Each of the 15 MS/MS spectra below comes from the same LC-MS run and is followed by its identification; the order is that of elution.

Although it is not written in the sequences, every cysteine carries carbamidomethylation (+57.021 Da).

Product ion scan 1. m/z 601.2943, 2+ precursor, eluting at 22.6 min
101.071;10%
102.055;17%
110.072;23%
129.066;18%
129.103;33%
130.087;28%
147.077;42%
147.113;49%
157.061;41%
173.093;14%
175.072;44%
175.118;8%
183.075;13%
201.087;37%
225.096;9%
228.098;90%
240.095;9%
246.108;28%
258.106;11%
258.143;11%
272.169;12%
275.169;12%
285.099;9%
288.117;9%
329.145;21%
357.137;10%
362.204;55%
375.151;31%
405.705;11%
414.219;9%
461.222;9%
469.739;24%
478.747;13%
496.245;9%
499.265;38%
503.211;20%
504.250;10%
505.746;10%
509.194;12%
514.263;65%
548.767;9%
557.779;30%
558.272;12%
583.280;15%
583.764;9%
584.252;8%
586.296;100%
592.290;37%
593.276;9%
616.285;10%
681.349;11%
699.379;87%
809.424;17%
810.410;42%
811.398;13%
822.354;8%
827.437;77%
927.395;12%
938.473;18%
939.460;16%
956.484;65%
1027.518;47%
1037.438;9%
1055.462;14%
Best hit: SSAEQLSHSQK, 99%
Backbone bonds with an ion: 10 of 10
Labelled peaks: immonium Q (101.071) | immonium E (102.055) | immonium H (110.072) | y1-H2O+ (129.103) | y1-NH3+ (130.087) | a2+ (147.077) | y1+ (147.113) | b2-H2O+ (157.061) | internal AE-CO (173.093) | b2+ (175.072) | internal AE-H2O (183.075) | internal AE (201.087) | b3-H2O+ (228.098) | b3+ (246.108) | internal EQ (258.106) | y2-NH3+ (258.143) | y2+ (275.169) | internal SAE (288.117) | internal AEQ (329.145) | b4-H2O+ (357.137) | y3+ (362.204) | b4+ (375.151) | y7-NH3++ (405.705) | y7++ (414.219) | y8-H2O++ (469.739) | y8++ (478.747) | y4+ (499.265) | b5+ (503.211) | y9-NH3++ (505.746) | y9++ (514.263) | y10++ (557.779) | y5+ (586.296) | precursor-H2O++ (592.290) | y6+ (699.379) | y7-H2O+ (809.424) | y7-NH3+ (810.410) | y7+ (827.437) | y8-H2O+ (938.473) | y8-NH3+ (939.460) | y8+ (956.484) | y9+ (1027.518)

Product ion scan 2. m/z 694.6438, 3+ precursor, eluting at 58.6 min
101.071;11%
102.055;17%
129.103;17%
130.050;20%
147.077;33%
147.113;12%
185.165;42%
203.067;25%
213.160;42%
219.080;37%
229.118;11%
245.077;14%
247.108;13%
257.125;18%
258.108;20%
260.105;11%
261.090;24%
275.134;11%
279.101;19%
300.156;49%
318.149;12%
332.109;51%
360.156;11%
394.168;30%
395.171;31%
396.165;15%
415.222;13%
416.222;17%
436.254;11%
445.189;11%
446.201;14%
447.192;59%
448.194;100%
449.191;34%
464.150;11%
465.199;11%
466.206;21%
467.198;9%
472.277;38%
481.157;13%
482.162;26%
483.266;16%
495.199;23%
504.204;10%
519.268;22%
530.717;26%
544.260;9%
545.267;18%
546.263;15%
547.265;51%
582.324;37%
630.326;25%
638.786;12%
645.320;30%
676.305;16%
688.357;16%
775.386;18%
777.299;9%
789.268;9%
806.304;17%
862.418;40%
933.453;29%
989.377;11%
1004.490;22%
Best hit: VCETGTEETAAASSSEPEVK, 90%
Backbone bonds with an ion: 8 of 19
Labelled peaks: immonium E (102.055) | y1-H2O+ (129.103) | y1+ (147.113) | b2+ (260.105) | y4+ (472.277) | y6+ (688.357) | y7+ (775.386) | y8+ (862.418) | y9+ (933.453) | b9-H2O+ (989.377) | y10+ (1004.490)

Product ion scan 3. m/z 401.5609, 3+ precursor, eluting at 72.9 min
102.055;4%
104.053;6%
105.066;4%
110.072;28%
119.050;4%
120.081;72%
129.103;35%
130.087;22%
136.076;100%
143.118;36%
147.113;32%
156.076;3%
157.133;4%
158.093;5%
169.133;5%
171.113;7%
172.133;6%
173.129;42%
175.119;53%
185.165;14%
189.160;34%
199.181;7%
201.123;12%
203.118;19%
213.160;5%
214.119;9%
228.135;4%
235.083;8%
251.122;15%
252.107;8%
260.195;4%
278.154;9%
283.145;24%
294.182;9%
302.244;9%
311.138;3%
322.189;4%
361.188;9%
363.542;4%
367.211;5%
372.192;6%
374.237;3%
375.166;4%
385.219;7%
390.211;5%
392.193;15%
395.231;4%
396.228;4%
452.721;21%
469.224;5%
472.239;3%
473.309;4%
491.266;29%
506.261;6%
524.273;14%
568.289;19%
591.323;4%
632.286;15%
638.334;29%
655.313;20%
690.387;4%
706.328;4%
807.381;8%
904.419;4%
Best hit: NHLLDHVNLK, 90%
Backbone bonds with an ion: 6 of 9
Labelled peaks: immonium H (110.072) | y1-H2O+ (129.103) | y1-NH3+ (130.087) | y1+ (147.113) | b2-NH3+ (235.083) | b2+ (252.107) | y2+ (260.195) | y9+++ (363.542) | y3+ (374.237) | b8++ (472.239) | y4+ (473.309)

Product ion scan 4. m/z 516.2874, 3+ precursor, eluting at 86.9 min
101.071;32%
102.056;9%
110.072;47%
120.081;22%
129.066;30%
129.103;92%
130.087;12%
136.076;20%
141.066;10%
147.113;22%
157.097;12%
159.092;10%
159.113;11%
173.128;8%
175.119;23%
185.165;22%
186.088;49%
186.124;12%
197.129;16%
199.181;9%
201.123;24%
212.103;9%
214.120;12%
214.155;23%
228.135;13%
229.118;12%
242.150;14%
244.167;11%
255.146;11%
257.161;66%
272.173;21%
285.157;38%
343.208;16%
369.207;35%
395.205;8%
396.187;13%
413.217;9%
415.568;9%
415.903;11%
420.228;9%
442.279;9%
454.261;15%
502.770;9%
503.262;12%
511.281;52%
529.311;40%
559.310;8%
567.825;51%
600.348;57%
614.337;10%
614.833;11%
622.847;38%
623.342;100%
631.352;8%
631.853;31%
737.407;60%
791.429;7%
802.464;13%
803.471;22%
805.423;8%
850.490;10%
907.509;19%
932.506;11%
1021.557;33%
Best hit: AGGVQINGLHASVAPR, 99%
Backbone bonds with an ion: 14 of 15
Labelled peaks: a2+ (101.071) | immonium H (110.072) | b2+ (129.066) | internal GV-CO (129.103) | internal GV (157.097) | y1+ (175.119) | b3+ (186.088) | internal GGV (214.120) | internal QI-CO (214.155) | internal VQ (228.135) | internal QI (242.150) | y2-NH3+ (255.146) | a4+ (257.161) | y2+ (272.173) | b4+ (285.157) | y3+ (343.208) | y7++ (369.207) | b5-H2O+ (395.205) | b5-NH3+ (396.187) | b5+ (413.217) | y4+ (442.279) | y9++ (454.261) | y10-NH3++ (502.770) | y10++ (511.281) | y5+ (529.311) | y11-NH3++ (559.310) | y11++ (567.825) | y6+ (600.348) | y12-H2O++ (622.847) | y12-NH3++ (623.342) | y12++ (631.853) | y7+ (737.407) | y8+ (850.490) | y9+ (907.509) | y10+ (1021.557)

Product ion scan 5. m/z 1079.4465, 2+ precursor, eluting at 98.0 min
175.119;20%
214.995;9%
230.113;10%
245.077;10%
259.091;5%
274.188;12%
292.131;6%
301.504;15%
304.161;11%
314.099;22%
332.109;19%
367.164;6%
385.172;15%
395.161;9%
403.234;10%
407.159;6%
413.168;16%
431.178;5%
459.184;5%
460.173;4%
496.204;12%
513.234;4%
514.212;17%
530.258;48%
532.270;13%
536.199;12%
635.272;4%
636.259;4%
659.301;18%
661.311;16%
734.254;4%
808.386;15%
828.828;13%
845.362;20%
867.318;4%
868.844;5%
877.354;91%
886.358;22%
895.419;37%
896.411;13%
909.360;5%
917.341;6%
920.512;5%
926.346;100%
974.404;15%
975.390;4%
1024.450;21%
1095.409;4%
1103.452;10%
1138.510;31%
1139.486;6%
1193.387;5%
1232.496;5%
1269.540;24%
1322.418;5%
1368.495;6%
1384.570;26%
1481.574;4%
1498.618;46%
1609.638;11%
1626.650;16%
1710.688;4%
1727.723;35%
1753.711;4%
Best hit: EDSVTQNDMNESFEEEVR, 99%
Backbone bonds with an ion: 15 of 17
Labelled peaks: y1+ (175.119) | internal TQ (230.113) | b2+ (245.077) | internal EE (259.091) | y2+ (274.188) | b3-H2O+ (314.099) | b3+ (332.109) | y3+ (403.234) | b4-H2O+ (413.168) | b4+ (431.178) | internal TQND (459.184) | b5-H2O+ (514.212) | y4+ (532.270) | y10++ (635.272) | y5+ (661.311) | y6+ (808.386) | y7+ (895.419) | y8+ (1024.450) | y9+ (1138.510) | y10+ (1269.540) | y11+ (1384.570) | y12-NH3+ (1481.574) | y12+ (1498.618) | y13-NH3+ (1609.638) | y14-NH3+ (1710.688) | y14+ (1727.723)

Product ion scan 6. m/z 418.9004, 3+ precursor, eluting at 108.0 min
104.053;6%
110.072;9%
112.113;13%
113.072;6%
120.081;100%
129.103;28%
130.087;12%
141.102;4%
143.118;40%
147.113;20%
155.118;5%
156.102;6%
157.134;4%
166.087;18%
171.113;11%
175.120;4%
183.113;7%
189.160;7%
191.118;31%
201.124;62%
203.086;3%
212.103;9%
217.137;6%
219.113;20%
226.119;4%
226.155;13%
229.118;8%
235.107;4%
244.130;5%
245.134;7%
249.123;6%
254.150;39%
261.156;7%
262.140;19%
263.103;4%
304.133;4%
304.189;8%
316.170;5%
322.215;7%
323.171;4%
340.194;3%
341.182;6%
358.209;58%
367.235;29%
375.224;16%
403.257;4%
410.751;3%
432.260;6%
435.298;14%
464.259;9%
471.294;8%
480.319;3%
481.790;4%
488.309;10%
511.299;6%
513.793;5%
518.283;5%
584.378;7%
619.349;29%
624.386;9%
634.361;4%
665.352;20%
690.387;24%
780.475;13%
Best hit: DIVM[Oxidation]GVLHQVK, 99%
Backbone bonds with an ion: 6 of 10
Labelled peaks: immonium M (104.053) | immonium H (110.072) | y1-H2O+ (129.103) | y1-NH3+ (130.087) | y1+ (147.113) | a2+ (201.124) | b2+ (229.118) | y8-CH4SO++ (432.260) | y8++ (464.259) | y4+ (511.299) | y9++ (513.793) | y5+ (624.386) | y7+ (780.475)

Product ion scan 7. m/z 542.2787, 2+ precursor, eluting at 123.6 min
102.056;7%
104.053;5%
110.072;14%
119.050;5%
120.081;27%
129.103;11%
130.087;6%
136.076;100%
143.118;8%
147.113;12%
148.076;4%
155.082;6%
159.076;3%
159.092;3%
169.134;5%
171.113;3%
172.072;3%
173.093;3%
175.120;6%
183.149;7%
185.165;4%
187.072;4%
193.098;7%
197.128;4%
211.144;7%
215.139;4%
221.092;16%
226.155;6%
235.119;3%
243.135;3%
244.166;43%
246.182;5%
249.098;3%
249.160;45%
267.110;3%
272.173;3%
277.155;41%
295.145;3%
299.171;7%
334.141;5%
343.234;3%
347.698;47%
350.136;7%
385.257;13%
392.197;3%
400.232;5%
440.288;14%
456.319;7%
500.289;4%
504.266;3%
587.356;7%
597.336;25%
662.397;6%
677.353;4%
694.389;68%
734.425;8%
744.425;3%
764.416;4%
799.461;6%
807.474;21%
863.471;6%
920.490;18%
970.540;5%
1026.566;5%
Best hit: YGEFFPVPK, 99%
Backbone bonds with an ion: 8 of 8
Labelled peaks: immonium E (102.056) | immonium F (120.081) | y1-H2O+ (129.103) | y1-NH3+ (130.087) | immonium Y (136.076) | y1+ (147.113) | a2+ (193.098) | b2+ (221.092) | y2-H2O+ (226.155) | y2+ (244.166) | internal GEF (334.141) | y3+ (343.234) | b3+ (350.136) | internal FFP (392.197) | y4+ (440.288) | y5+ (587.356) | y6+ (734.425) | y7+ (863.471) | y8+ (920.490)
Probably mixed in: IYLPPDLPR [z=2] - y1+ (175.120) | y2+ (272.173) | b2+ (277.155) | y3+ (385.257) | y5+ (597.336) | y6+ (694.389) | y7+ (807.474) | y8+ (970.540)

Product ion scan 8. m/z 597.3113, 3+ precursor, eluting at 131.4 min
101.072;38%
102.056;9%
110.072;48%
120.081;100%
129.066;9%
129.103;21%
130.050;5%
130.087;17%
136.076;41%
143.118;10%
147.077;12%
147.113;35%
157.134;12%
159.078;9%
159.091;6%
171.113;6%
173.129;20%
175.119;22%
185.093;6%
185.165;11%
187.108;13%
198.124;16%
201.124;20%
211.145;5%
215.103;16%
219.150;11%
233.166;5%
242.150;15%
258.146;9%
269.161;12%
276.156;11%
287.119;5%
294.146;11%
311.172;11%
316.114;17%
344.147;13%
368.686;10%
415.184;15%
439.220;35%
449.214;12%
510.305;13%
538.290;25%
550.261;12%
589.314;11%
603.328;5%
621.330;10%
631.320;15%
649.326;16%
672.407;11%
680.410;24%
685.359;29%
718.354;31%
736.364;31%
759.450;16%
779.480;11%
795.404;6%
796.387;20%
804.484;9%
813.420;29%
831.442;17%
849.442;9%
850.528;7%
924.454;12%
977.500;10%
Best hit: DPVHTVSLQQFVYEK, 99%
Backbone bonds with an ion: 11 of 14
Labelled peaks: immonium Q (101.072) | immonium E (102.056) | immonium H (110.072) | immonium F (120.081) | y1-H2O+ (129.103) | y1-NH3+ (130.087) | immonium Y (136.076) | y1+ (147.113) | internal TV-CO (173.129) | a2+ (185.093) | internal VS (187.108) | internal TV (201.124) | internal LQ (242.150) | y2-H2O+ (258.146) | y2+ (276.156) | b3-H2O+ (294.146) | b7++ (368.686) | y3+ (439.220) | b4+ (449.214) | y4+ (538.290) | b5+ (550.261) | b6-H2O+ (631.320) | b6+ (649.326) | y5+ (685.359) | b7-H2O+ (718.354) | b7+ (736.364) | y6-H2O+ (795.404) | y6-NH3+ (796.387) | y6+ (813.420) | b8-H2O+ (831.442) | b8+ (849.442) | y7-NH3+ (924.454) | b9+ (977.500)

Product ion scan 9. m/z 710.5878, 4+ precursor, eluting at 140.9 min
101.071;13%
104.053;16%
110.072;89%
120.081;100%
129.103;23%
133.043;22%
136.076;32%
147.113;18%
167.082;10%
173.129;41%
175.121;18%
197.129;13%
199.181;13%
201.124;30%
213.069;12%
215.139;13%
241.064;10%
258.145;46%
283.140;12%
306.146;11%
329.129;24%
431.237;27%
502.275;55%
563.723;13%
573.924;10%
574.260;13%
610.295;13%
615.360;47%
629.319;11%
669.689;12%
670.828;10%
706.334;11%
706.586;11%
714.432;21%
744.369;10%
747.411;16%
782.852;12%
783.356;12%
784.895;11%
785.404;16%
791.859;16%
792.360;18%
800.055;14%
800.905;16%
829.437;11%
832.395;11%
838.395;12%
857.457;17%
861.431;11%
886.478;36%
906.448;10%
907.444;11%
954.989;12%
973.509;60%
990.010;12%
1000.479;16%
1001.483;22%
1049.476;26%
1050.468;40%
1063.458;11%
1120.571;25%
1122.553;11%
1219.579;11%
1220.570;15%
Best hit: CPANTDMAAGHLLTEHFSGDVLAANAR, 99%
Backbone bonds with an ion: 16 of 26
Labelled peaks: immonium M (104.053) | immonium H (110.072) | immonium F (120.081) | a1+ (133.043) | y1+ (175.121) | internal LT-H2O (197.129) | internal LT (215.139) | internal PAN (283.140) | b3+ (329.129) | y4+ (431.237) | y5+ (502.275) | b11++ (563.723) | b16+++ (573.924) | b16+++ 13C (574.260) | y6+ (615.360) | y12++ (629.319) | precursor-NH3++++ (706.334) | precursor-NH3++++ 13C (706.586) | y7+ (714.432) | y14++ (744.369) | b15-H2O++ (782.852) | b15-H2O++ 13C (783.356) | b15++ (791.859) | b15++ 13C (792.360) | y15++ (800.905) | y8+ (829.437) | y16++ (857.457) | y25+++ (861.431) | y9+ (886.478) | y10+ (973.509) | y19++ (990.010) | b20++ (1063.458) | y11+ (1120.571)

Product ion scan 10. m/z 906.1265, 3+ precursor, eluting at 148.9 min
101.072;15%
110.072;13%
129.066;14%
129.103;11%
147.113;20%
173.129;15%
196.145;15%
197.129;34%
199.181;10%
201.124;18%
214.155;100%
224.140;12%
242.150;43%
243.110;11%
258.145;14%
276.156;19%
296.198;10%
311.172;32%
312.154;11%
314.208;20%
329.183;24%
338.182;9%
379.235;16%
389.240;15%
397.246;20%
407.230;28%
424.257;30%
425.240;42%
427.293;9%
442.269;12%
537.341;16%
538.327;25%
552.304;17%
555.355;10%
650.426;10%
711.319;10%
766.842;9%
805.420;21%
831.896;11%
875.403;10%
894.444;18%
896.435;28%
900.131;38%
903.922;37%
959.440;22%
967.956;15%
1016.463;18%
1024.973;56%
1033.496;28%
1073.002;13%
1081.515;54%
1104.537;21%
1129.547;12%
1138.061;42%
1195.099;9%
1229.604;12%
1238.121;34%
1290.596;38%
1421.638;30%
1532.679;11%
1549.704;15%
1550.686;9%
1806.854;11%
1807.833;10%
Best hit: QISILLNQGSLQMGEAHSQEYLEK, 99%
Backbone bonds with an ion: 19 of 23
Labelled peaks: a1+ (101.072) | immonium H (110.072) | y1-H2O+ (129.103) | y1+ (147.113) | internal IS-CO (173.129) | internal IS (201.124) | a2+ (214.155) | b2-H2O+ (224.140) | b2+ (242.150) | internal NQ (243.110) | y2-H2O+ (258.145) | y2+ (276.156) | internal ISI-H2O (296.198) | b3-H2O+ (311.172) | b3-NH3+ (312.154) | internal ISI (314.208) | b3+ (329.183) | y3+ (389.240) | b4-H2O+ (424.257) | b4-NH3+ (425.240) | internal ISIL (427.293) | b4+ (442.269) | b5-H2O+ (537.341) | b5-NH3+ (538.327) | y4+ (552.304) | b5+ (555.355) | b6-H2O+ (650.426) | y12++ (711.319) | y13-NH3++ (766.842) | y14++ (831.896) | y15++ (875.403) | y7+ (896.435) | precursor-H2O+++ (900.131) | y16++ (903.922) | y17-NH3++ (959.440) | y17++ (967.956) | y8-NH3+ (1016.463) | y18++ (1024.973) | y8+ (1033.496) | y19-NH3++ (1073.002) | y19++ (1081.515) | y9+ (1104.537) | y20-NH3++ (1129.547) | y20++ (1138.061) | y22-NH3++ (1229.604) | y22++ (1238.121) | y11+ (1290.596) | y12+ (1421.638) | y13-NH3+ (1532.679) | y13+ (1549.704) | y16+ (1806.854)

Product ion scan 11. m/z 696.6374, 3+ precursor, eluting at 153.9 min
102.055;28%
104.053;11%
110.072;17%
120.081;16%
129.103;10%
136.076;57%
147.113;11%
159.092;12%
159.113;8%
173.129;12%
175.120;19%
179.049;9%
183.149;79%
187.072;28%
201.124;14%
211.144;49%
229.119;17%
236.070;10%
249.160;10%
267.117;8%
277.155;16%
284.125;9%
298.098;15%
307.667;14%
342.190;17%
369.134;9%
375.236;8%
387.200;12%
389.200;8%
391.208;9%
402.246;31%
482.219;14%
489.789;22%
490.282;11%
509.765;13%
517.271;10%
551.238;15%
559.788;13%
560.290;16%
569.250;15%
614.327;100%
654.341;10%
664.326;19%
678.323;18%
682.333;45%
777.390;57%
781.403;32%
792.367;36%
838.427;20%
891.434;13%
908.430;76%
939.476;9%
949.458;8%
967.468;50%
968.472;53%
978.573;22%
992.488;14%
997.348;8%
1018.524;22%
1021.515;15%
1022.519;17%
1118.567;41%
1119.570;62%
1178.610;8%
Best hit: WGEYWCDVTVNGMDTVR, 90%
Backbone bonds with an ion: 7 of 16
Labelled peaks: immonium E (102.055) | immonium M (104.053) | immonium Y (136.076) | immonium W (159.092) | y1+ (175.120) | y3+ (375.236) | y6+ (678.323) | y7+ (792.367) | y8+ (891.434) | y9+ (992.488) | b7+ (997.348)
Probably mixed in: HCALSLVGEPIMYPDINR [z=3] - b2+ (298.098) | b3+ (369.134) | y3+ (402.246) | b4+ (482.219) | y4+ (517.271) | b5+ (569.250) | y5+ (614.327) | b6+ (682.333) | y6+ (777.390) | b7+ (781.403) | b8+ (838.427) | y7+ (908.430) | b9+ (967.468) | y8+ (1021.515) | y9+ (1118.567)

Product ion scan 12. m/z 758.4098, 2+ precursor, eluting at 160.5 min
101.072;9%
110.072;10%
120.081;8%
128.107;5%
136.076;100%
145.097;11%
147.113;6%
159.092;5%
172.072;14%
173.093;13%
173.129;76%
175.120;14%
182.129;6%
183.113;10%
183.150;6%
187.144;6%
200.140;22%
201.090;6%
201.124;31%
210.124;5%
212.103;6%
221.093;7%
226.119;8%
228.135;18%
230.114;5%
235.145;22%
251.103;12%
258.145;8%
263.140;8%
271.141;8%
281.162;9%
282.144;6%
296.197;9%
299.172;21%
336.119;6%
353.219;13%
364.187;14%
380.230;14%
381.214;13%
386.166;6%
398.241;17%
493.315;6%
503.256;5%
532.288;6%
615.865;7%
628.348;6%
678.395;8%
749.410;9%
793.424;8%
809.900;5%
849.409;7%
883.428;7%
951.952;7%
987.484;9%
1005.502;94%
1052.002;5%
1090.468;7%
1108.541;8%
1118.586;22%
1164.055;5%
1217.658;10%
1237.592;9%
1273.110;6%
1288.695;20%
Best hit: QVAVIPDDVFSAVR, 99%
Backbone bonds with an ion: 7 of 13
Labelled peaks: a1+ (101.072) | immonium F (120.081) | y1+ (175.120) | a2+ (200.140) | b2-H2O+ (210.124) | b2+ (228.135) | internal SAV (258.145) | b3-H2O+ (281.162) | b3-NH3+ (282.144) | b3+ (299.172) | b4-H2O+ (380.230) | b4-NH3+ (381.214) | b4+ (398.241) | b5-H2O+ (493.315) | y9++ (503.256) | y6+ (678.395) | precursor-H2O++ (749.410) | y7+ (793.424) | y9-H2O+ (987.484) | y9+ (1005.502) | y10+ (1118.586) | y11+ (1217.658) | y12+ (1288.695)

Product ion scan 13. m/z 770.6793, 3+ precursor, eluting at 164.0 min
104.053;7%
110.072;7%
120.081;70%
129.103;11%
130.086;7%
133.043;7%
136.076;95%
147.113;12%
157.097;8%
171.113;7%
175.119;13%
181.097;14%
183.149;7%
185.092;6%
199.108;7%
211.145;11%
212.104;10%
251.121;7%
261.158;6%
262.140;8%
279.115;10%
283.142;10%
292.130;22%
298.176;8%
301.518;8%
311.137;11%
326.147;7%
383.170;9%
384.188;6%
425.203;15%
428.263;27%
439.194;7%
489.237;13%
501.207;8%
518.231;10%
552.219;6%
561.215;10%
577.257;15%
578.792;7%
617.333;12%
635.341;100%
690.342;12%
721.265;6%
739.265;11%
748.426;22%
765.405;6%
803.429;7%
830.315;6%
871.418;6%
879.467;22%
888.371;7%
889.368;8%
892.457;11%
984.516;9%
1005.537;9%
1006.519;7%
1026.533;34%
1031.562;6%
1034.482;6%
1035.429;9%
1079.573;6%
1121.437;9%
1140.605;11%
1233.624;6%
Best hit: YQTDCAPNNGYFMIPLYDK, 99%
Backbone bonds with an ion: 9 of 18
Labelled peaks: immonium M (104.053) | immonium F (120.081) | y1-H2O+ (129.103) | y1-NH3+ (130.086) | immonium C(cam) (133.043) | immonium Y (136.076) | y1+ (147.113) | internal IP-CO (183.149) | internal IP (211.145) | internal PN (212.104) | internal FM-CO (251.121) | y2+ (262.140) | internal FM (279.115) | internal APN (283.142) | b2+ (292.130) | internal YF (311.137) | internal PNN (326.147) | internal PNNG (383.170) | y3+ (425.203) | internal PLYD (489.237) | y5-H2O+ (617.333) | y5+ (635.341) | b6-H2O+ (721.265) | y6+ (748.426) | y7+ (879.467) | y8+ (1026.533) | b10+ (1121.437)

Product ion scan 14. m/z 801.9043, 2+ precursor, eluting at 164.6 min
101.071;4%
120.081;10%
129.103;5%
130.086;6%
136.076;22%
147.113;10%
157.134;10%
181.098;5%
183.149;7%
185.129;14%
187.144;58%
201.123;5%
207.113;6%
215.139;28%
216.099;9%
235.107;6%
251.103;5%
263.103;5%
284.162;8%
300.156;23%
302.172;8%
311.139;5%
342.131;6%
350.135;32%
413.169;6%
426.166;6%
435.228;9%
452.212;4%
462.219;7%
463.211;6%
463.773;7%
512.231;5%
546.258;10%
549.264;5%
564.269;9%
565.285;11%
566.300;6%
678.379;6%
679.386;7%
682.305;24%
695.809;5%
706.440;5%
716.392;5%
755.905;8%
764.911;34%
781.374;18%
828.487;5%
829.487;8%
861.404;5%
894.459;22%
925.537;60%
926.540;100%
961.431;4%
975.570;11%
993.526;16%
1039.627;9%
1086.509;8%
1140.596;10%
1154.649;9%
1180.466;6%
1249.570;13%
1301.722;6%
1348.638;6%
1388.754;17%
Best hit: LADYFVLVGYDAEK, 99%
Backbone bonds with an ion: 9 of 13
Labelled peaks: immonium F (120.081) | y1-H2O+ (129.103) | y1-NH3+ (130.086) | immonium Y (136.076) | y1+ (147.113) | a2+ (157.134) | b2+ (185.129) | b3+ (300.156) | internal ADY (350.135) | internal DYF (426.166) | y4+ (462.219) | y6+ (682.305) | y7+ (781.374) | y8+ (894.459) | y9+ (993.526) | y10+ (1140.596)
Probably mixed in: TISFDIPPQEILTK [z=2] - b2+ (215.139) | b3+ (302.172) | b5+ (564.269) | y7+ (828.487) | y8+ (925.537)

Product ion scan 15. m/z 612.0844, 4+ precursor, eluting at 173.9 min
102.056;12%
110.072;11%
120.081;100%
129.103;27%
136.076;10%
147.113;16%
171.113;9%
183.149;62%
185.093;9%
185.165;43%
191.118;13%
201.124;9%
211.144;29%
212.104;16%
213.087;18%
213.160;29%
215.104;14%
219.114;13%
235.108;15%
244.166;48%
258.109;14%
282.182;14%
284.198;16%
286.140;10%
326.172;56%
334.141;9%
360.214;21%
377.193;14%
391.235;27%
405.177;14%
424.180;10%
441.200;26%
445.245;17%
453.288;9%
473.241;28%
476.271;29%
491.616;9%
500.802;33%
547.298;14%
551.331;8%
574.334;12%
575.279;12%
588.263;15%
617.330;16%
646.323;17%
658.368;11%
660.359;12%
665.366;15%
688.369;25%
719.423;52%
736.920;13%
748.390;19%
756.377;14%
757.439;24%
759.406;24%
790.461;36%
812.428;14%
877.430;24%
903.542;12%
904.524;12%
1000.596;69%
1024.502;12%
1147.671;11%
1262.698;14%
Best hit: IVAFADAAVDPIDFPIAPAHAVPK, 99%
Backbone bonds with an ion: 15 of 23
Labelled peaks: immonium H (110.072) | immonium F (120.081) | y1-H2O+ (129.103) | y1+ (147.113) | internal VA (171.113) | internal PI-CO (183.149) | internal DP-CO (185.093) | a2+ (185.165) | internal AF-CO (191.118) | internal PI (211.144) | internal DP (213.087) | b2+ (213.160) | internal VD (215.104) | internal AF (219.114) | y2+ (244.166) | internal ADA (258.109) | internal PIA (282.182) | b3+ (284.198) | internal AVD (286.140) | internal DPI (326.172) | internal FAD (334.141) | y7++ (360.214) | internal APAH (377.193) | internal AFAD (405.177) | internal DPID (441.200) | internal PIDF (473.241) | y14+++ (491.616) | y10++ (500.802) | y5+ (551.331) | y11++ (574.334) | b6+ (617.330) | b7+ (688.369) | y7+ (719.423) | y14++ (736.920) | b8+ (759.406) | y8+ (790.461) | y9+ (903.542) | y10+ (1000.596) | y11+ (1147.671) | y12+ (1262.698)

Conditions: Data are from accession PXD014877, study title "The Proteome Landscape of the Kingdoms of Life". Experimental condition: organism: Gallus gallus; fraction: high-pH fraction 7. Proteins were cut into peptides with trypsin. Tandem mass spectra were obtained on Q Exactive by means of HCD fragmentation.